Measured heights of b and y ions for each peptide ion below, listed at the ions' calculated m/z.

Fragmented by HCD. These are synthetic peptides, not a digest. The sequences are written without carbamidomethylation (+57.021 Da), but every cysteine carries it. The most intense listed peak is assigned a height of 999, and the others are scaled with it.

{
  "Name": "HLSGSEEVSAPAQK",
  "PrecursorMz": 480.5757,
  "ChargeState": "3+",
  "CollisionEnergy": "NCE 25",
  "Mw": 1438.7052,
  "MZ": [147.113,222.134,251.150,257.653,275.171,301.169,306.143,338.182,346.208,350.703,370.664,395.204,415.224,420.198,443.261,463.714,482.236,514.298,583.278,601.330,611.278,700.399,740.321,829.441,839.389,926.421,997.458],
  "RelativeIntensity": [21,81,65,19,34,36,16,11,23,57,91,36,2,32,548,58,99,195,10,999,318,167,879,36,72,10,12],
  "ann": ["y1","y4^2","b2","y5^2","y2","y6^2","b6^2","b3","y3","y7^2","b7^2","b4","y8^2","b8^2","y4","b9^2","b5","y5","b12^2","y6","b6","y7","b7","y8","b8","b9","b10"]
}

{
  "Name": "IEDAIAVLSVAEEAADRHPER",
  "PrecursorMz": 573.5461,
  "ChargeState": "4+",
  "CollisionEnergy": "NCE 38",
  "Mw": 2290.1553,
  "MZ": [175.119,243.134,347.691,358.161,401.214,429.198,476.241,538.273,540.763,542.282,605.284,613.319,640.803,690.337,694.374,712.388,733.853,790.395,839.929,875.448,931.990],
  "RelativeIntensity": [345,152,305,129,153,174,166,68,220,78,265,164,691,260,104,106,999,594,261,407,96],
  "ann": ["y1","b2","y5^2","b3","y3","b4","y8^2","y4","y9^2","b5","y10^2","b6","y11^2","y12^2","y5","b7","y13^2","y14^2","y15^2","y16^2","y17^2"]
}

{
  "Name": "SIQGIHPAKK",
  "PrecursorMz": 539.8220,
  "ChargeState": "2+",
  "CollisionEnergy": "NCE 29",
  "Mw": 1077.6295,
  "MZ": [147.113,201.123,439.764,443.298,580.357,636.346,750.462,878.521],
  "RelativeIntensity": [251,320,661,999,209,235,852,659],
  "ann": ["y1","b2","y8^2","y4","y5","b6","y7","y8"]
}